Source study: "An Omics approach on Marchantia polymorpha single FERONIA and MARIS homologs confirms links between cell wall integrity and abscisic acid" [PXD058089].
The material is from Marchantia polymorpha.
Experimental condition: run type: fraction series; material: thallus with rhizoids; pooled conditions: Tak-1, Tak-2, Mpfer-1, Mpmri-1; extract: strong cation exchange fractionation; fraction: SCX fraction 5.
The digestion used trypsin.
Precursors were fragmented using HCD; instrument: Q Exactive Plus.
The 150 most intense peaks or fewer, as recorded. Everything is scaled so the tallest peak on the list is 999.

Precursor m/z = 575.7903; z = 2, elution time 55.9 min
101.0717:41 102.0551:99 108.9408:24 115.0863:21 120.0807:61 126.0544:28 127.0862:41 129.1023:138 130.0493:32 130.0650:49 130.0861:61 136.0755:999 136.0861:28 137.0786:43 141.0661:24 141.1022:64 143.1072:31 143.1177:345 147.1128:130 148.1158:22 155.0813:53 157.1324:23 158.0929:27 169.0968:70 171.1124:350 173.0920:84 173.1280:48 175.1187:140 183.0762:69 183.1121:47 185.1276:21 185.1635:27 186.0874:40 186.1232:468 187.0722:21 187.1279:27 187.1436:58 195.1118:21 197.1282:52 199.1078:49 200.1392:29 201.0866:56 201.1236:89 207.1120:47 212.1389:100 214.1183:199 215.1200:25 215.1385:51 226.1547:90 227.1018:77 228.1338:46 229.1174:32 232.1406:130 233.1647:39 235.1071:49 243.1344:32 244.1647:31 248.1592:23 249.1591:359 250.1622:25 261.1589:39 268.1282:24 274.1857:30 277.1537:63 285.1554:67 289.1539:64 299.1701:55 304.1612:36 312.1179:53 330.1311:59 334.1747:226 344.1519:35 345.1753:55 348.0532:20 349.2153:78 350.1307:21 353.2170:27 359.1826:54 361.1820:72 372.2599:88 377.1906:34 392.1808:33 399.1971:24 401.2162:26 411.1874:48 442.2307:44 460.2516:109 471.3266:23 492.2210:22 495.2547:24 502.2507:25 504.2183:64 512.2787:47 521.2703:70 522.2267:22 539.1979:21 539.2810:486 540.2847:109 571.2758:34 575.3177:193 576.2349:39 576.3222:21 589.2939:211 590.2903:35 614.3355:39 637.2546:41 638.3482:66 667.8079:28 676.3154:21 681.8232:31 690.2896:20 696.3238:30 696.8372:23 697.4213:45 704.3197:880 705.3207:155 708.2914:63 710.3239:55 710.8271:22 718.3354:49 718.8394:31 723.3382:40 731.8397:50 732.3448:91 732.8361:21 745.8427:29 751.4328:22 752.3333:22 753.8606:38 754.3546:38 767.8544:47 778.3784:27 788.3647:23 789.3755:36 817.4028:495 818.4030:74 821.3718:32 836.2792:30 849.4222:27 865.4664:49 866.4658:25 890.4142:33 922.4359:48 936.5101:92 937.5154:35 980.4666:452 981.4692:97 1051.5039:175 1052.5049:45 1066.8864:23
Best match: VAYIDEVEGR - 99%
Modifications: none; Mass error: -0.5 ppm; Cleavages seen: 9 of 9; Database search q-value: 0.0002; Organism: Marchantia polymorpha; Observed mass: 1149.566 Da; Residues whose order the peaks leave open: none
Peak assignments: 102.0551 = immonium E; 136.0755 = immonium Y; 137.0786 = immonium Y M+1; 143.1177 = a2; 158.0929 = y1-NH3; 171.1124 = b2; 175.1187 = y1; 187.0722 = internal-EG; 201.1236 = internal-ID-CO; 207.1120 = internal-AY-CO; 229.1174 = internal-ID; 232.1406 = y2; 235.1071 = internal-AY; 249.1591 = internal-YI-CO; 250.1622 = internal-YI-CO M+1; 277.1537 = internal-YI; 334.1747 = b3; 344.1519 = y3-NH3; 361.1820 = y3; 392.1808 = internal-YID; 460.2516 = y4; 589.2939 = y5; 704.3197 = y6; 705.3207 = y6 M+1; 817.4028 = y7; 818.4030 = y7 M+1; 980.4666 = y8; 981.4692 = y8 M+1; 1051.5039 = y9; 1052.5049 = y9 M+1